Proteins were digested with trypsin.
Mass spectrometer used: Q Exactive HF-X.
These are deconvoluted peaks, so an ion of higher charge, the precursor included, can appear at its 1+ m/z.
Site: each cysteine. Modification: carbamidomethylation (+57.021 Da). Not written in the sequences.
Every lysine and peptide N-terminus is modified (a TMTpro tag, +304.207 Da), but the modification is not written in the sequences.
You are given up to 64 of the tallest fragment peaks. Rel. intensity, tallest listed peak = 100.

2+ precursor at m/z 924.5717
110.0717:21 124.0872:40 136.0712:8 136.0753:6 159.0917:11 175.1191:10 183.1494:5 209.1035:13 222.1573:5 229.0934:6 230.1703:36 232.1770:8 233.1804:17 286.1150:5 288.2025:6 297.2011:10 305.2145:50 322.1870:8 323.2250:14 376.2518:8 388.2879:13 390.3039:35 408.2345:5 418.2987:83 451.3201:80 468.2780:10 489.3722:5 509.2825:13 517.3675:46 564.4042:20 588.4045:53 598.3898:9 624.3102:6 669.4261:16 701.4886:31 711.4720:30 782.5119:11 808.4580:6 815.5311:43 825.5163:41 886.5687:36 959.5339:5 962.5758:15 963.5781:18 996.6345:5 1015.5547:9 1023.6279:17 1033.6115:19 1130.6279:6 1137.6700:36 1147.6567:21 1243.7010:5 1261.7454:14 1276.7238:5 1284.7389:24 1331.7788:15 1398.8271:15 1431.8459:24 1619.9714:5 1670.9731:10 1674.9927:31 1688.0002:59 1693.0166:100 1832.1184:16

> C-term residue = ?
K, lysine.

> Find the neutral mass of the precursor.
1847.129 Da = 2 × (m/z − 1.00728).

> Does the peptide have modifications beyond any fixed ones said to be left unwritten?
No, there is none to report.

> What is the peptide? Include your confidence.
IVALNAHNFLK
Posterior probability: 99%
Not ruled out: none close

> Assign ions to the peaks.
* 110.0717 = Imm-H
* 209.1035 = int. AH
* 305.2145 = tag ion
* 390.3039 = a1+
* 418.2987 = b1+
* 451.3201 = y1+
* 489.3722 = a2+
* 517.3675 = b2+
* 564.4042 = y2+
* 588.4045 = b3+
* 701.4886 = b4+
* 711.4720 = y3+
* 815.5311 = b5+
* 825.5163 = y4+
* 886.5687 = b6+
* 962.5758 = y5+
* 963.5781 = y5+ iso1
* 1023.6279 = b7+
* 1033.6115 = y6+
* 1130.6279 = y7-NH3+
* 1137.6700 = b8+
* 1147.6567 = y7+
* 1284.7389 = b9+
* 1331.7788 = y9+